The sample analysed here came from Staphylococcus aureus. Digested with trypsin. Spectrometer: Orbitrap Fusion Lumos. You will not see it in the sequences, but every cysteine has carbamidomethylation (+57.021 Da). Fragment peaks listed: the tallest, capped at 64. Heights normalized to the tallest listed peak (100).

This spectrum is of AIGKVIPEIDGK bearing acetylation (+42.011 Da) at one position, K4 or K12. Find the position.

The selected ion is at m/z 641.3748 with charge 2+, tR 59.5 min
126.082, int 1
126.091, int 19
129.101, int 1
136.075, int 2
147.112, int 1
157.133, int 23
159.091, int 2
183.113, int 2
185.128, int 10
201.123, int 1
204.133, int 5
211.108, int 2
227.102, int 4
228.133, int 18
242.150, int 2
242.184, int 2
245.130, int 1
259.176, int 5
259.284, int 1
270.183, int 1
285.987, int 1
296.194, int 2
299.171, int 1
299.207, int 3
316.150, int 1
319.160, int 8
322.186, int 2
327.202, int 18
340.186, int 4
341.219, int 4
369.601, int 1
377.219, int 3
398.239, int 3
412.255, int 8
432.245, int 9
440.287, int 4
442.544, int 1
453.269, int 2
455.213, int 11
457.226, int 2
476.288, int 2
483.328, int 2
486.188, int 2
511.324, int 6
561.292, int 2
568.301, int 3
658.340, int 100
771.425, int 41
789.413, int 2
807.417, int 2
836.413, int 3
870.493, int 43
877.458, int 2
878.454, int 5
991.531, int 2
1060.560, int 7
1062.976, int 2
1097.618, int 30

Supporting ion data: y6 at 658.340, y7 at 771.425 and y8 at 870.493. Fit: K4, not K12. So it is K4: AIGK(ac)VIPEIDGK.

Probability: 0.90
What each peak is: imm K(ac)-NH3 = 126.09, y1-H2O = 129.10, y1 = 147.11, a2 = 157.13, b2 = 185.13, y2 = 204.13, PE internal = 227.10, GK(ac) internal = 228.13, b3 = 242.15, K(ac)V-CO internal = 242.18, K(ac)V internal = 270.18, y3 = 319.16, GK(ac)V internal = 327.20, IPE internal = 340.19, IGK(ac) internal = 341.22, b4 = 412.26, y4 = 432.25, IGK(ac)V internal = 440.29, IPEI internal = 453.27, PEID internal = 455.21, a5 = 483.33, b5 = 511.32, y5 = 561.29, y6 = 658.34, y7 = 771.43, y8 = 870.49, y10 = 1097.62